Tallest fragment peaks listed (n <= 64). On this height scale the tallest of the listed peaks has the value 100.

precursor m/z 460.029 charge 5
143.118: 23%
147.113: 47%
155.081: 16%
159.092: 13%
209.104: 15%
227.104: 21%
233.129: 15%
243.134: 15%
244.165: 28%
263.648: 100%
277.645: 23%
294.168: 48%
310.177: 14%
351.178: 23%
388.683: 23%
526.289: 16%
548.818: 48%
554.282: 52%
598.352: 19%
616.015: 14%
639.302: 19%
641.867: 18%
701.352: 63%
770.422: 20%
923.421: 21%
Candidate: RHPYFYGPELLFHAEEYK
Chance of being right: 0.90
Mods: none
Molecular formula: C111H150N26O28
Monoisotopic mass: 2295.1113 Da
Bonds covered: 8 of 17
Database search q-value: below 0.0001
Protein match: Albumin (ALB, P35747)
Precursor neutral mass: 2295.109 Da
Assigned peaks: 147.113 [y1], 155.081 [int GP], 209.104 [int HA], 227.104 [int PE], 243.134 [int EL], 277.645 [b4++], 294.168 [b2], 310.177 [y2], 351.178 [b5++], 388.683 [y6++], 526.289 [a4], 554.282 [b4], 639.302 [y5], 701.352 [b5], 923.421 [y7]

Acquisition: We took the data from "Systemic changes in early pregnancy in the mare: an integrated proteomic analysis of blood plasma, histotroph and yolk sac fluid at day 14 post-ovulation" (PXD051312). Sample organism: Equus caballus. The digesting enzyme was trypsin. Fragmentation type: HCD.